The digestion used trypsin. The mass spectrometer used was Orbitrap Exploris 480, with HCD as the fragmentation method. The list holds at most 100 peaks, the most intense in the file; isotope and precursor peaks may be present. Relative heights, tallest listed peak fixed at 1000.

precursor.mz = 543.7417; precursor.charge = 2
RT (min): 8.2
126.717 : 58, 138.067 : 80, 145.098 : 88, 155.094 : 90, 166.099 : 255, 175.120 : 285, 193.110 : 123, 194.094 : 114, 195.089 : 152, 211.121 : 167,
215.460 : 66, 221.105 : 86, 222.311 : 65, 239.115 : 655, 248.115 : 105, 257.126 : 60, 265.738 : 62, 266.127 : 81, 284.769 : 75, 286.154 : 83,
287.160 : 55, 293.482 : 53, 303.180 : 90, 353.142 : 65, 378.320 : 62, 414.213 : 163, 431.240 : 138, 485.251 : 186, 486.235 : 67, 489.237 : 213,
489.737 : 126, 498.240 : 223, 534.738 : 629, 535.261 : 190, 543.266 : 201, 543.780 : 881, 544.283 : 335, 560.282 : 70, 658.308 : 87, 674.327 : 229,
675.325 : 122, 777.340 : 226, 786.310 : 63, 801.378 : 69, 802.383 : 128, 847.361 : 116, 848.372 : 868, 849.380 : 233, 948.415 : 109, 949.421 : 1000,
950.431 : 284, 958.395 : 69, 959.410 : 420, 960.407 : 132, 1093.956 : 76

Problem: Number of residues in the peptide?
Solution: 9 amino acid residues.

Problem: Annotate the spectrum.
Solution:
m/z 175.120: y1 +R
m/z 303.180: y2 +Q
m/z 431.240: y3 +Q
m/z 560.282: y4 +E
m/z 674.327: y5 +N
m/z 777.340: y6 +C
m/z 848.372: y7 +A
m/z 949.421: y8 +T
m/z 239.115: b2 +HT
m/z 286.154: y2-NH3
m/z 414.213: y3-NH3
m/z 221.105: b2-H2O
m/z 211.121: a2
m/z 534.738: p-H2O 2+
m/z 257.126: int. QQ
m/z 675.325: y5 isotope
m/z 849.380: y7 isotope
m/z 950.431: y8 isotope

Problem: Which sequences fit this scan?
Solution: HTACNEQQR - 99%